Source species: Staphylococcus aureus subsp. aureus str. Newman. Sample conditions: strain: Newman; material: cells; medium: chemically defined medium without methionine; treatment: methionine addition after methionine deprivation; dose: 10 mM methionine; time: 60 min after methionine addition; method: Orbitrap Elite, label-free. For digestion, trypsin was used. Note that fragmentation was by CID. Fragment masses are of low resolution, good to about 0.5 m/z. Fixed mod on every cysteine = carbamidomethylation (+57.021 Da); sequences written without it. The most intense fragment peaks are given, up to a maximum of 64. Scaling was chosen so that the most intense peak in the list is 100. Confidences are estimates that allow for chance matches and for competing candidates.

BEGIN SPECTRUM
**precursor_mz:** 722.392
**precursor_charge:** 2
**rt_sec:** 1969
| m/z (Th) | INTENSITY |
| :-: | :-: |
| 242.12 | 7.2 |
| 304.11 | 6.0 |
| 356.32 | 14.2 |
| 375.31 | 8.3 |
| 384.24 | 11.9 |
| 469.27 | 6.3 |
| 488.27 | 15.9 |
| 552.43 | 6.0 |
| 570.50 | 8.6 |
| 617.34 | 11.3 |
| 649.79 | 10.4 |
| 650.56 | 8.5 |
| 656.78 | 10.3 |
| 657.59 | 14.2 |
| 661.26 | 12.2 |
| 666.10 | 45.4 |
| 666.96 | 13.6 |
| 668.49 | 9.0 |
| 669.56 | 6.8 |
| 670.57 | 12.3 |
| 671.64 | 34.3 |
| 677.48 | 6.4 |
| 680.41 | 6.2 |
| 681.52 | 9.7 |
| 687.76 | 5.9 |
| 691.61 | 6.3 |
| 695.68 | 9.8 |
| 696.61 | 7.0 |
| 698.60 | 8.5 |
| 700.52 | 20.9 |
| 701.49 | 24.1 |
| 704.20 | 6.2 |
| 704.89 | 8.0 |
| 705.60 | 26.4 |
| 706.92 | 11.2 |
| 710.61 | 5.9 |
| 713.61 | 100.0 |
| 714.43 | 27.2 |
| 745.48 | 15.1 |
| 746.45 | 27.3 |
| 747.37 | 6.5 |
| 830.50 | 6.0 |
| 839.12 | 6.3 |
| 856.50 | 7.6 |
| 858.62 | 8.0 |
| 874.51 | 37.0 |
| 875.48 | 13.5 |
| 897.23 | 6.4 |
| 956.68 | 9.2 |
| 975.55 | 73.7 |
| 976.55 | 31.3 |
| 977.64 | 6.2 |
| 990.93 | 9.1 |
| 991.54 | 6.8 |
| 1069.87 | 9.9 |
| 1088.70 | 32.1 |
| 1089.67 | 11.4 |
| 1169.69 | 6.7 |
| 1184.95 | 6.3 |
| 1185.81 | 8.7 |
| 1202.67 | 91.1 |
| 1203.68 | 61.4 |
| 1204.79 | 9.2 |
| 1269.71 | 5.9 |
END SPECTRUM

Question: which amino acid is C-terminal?
Arginine (R).

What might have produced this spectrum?
IKNLTQEELAER, confident, 99%

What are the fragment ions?
parent-H2O²⁺ 713.61 | y10 1202.67 | y8 975.55 | y10 iso1 1203.68 | y11²⁺ 666.10 | y7 874.51 | y9 1088.70 | y8 iso1 976.55 | y6 746.45 | y4 or y8²⁺ 488.27 | b3 356.32 | y7 iso1 875.48 | y9 iso1 1089.67 | y5 617.34 | b6-NH3 681.52 | b8 956.68 | b5 570.50 | b6 698.60 | y3 375.31 | y7-H2O 856.50 | b2 242.12 | y6 iso1 747.37 | b4 469.27 | b6-H2O 680.41 | y2 304.11 | b5-H2O 552.43 | b11 1269.71

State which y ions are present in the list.
y2, y3, y5, y6, y7, y8, y9, y10 and y11.

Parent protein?
Uncharacterized protein (NWMN_0964, A0A0H3KFQ1), residues 13 to 24.

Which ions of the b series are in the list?
b2, b3, b4, b5, b6, b8 and b11.

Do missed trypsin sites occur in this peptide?
1 (after K2).